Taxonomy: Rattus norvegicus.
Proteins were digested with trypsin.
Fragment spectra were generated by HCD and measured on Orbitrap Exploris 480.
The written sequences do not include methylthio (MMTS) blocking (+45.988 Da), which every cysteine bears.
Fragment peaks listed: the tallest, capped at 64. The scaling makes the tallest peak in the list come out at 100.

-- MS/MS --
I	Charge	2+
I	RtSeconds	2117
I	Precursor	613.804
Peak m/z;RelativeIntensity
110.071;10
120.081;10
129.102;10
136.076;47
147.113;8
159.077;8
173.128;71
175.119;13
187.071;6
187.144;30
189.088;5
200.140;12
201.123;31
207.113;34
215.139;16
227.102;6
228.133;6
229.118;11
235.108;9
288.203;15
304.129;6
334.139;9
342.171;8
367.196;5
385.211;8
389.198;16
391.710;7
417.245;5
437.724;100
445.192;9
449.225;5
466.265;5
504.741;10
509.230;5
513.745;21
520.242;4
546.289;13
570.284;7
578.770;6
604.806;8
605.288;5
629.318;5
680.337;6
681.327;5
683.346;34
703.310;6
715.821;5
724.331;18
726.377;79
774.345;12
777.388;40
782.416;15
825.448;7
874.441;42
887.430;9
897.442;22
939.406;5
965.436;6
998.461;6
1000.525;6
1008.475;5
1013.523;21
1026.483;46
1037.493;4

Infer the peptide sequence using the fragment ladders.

For precursor m/z 613.804 and charge 2+: neutral mass 1225.593 Da.

Beginning at water plus a proton (19.018), read the y ions from the C-terminus:
y1 175.119: +156.101 = R
y2 288.203: +113.084 = L/I
y3 417.245: +129.042 = E
y4 546.289: +129.044 = E
y5 683.346: +137.057 = H
y6 782.416: +99.070 = V
y7 897.442: +115.026 = D
y8 1026.483: +129.041 = E
Gap from the last y ion to MH+: 200.12 = a gap consistent with L/I + S, or T + V

b ions, from the N-terminus, starting at a proton (1.007):
b2 201.123: +200.116 = a gap consistent with L/I + S, or T + V
b4 445.192: +244.069 = a gap consistent with D + E, or M(+15.99) + P
b? 939.406: +494.214 = an unread stretch
Subtract the last b ion from the whole peptide (MH+, less water): 269.18 = a gap consistent with L/I + R

The steps fix (200.116 Da)EDVHEELR, where a mass stands for residues that they leave open. Each L may be isoleucine.

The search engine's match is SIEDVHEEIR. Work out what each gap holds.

- SI: calculated 200.116, observed 200.116
Total: 1225.594 Da calculated, 1225.593 Da from the precursor.

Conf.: 99%
Labelled peaks:
173.128: a2
1026.483: y8
683.346: y5
201.123: b2
897.442: y7
513.745: y8^2+
782.416: y6
288.203: y2
546.289: y4
175.119: y1
504.741: y8-H2O^2+
110.071: H immonium
445.192: b4
570.284: y9^2+
391.710: y6^2+
449.225: y7^2+
605.288: prec-NH3^2+
939.406: b8
1008.475: y8-H2O
417.245: y3